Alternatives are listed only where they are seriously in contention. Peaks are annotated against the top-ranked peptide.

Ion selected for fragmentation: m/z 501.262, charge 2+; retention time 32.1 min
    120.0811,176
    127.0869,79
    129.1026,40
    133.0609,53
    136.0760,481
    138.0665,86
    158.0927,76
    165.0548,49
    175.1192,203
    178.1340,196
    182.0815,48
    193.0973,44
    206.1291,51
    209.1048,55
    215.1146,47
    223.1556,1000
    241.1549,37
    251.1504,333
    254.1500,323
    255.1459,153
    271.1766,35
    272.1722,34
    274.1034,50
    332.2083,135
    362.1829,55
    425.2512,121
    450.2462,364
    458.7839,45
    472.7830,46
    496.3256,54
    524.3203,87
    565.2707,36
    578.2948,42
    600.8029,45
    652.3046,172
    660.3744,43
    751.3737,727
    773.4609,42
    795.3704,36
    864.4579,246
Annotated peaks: y1 at 175.1192 | y4 at 450.2462 | y5 at 565.2707 | y6 at 652.3046 | y7 at 751.3737 | y8 at 864.4579 | b2 at 251.1504 | y1-NH3 at 158.0927 | y2-NH3 at 215.1146 | y3-NH3 at 362.1829 | b3-H2O at 332.2083 | a2 at 223.1556 | internal SDA at 274.1034 | imm. F at 120.0811
Candidate sequences: {"HIVSDAFGR": "99%"}
Formula: C44H68N14O13
Monoisotopic mass: 1000.5090 Da
Explained intensity: 61%
Bonds covered: 6 of 8
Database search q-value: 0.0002
Precursor neutral mass: 1000.509 Da

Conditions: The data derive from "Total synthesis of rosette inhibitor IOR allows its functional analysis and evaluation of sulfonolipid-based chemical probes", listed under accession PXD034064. Proteins were subjected to digestion with trypsin.